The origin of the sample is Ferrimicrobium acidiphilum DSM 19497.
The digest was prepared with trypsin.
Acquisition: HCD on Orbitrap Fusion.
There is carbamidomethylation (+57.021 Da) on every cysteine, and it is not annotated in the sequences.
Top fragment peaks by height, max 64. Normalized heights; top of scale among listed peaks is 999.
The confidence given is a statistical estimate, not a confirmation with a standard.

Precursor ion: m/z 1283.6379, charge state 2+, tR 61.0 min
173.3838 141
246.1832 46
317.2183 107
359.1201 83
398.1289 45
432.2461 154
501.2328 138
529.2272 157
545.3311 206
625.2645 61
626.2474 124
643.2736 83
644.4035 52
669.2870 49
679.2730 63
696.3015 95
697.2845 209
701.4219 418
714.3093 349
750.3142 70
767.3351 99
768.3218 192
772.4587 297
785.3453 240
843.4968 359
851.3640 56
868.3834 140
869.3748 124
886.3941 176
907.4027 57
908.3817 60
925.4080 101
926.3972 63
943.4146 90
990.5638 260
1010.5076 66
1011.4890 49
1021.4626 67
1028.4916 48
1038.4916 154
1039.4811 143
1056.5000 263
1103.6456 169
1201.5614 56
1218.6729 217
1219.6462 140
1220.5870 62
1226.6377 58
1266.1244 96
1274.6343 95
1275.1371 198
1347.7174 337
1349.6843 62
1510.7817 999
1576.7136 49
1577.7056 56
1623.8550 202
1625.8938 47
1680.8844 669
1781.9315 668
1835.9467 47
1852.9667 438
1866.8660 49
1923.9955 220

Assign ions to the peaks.
246.1832 (y2 +VK), 317.2183 (y3 +A), 432.2461 (y4 +D), 545.3311 (y5 +I), 644.4035 (y6 +V), 701.4219 (y7 +G), 772.4587 (y8 +A), 843.4968 (y9 +A), 990.5638 (y10 +F), 1103.6456 (y11 +L), 1218.6729 (y12 +D), 1347.7174 (y13 +E), 1510.7817 (y14 +Y), 1623.8550 (y15 +I), 1680.8844 (y16 +G), 1781.9315 (y17 +T), 1852.9667 (y18 +A), 1923.9955 (y19 +A), 359.1201 (b4), 529.2272 (b6 +GL), 643.2736 (b7 +N), 714.3093 (b8 +A), 785.3453 (b9 +A), 886.3941 (b10 +T), 943.4146 (b11 +G), 1056.5000 (b12 +I), 1576.7136 (b16), 1835.9467 (y18-NH3), 398.1289 (b5-H2O), 625.2645 (b7-H2O), 626.2474 (b7-NH3), 696.3015 (b8-H2O), 697.2845 (b8-NH3), 767.3351 (b9-H2O), 768.3218 (b9-NH3), 868.3834 (b10-H2O), 869.3748 (b10-NH3), 925.4080 (b11-H2O), 926.3972 (b11-NH3), 1038.4916 (b12-H2O), 1039.4811 (b12-NH3), 1201.5614 (b13-H2O), 501.2328 (a6), 1274.6343 (parent-H2O²⁺), 1275.1371 (parent-NH3²⁺), 1577.7056 (b16+i)

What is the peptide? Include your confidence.
N(+0.98)GADGLNAATGIYEDLFAAGVIDAVK 98%

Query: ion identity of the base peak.
The signal at m/z 1510.7817 is annotated y14: the last 14 residues (YEDLFAAGVIDAVK), charge 1+.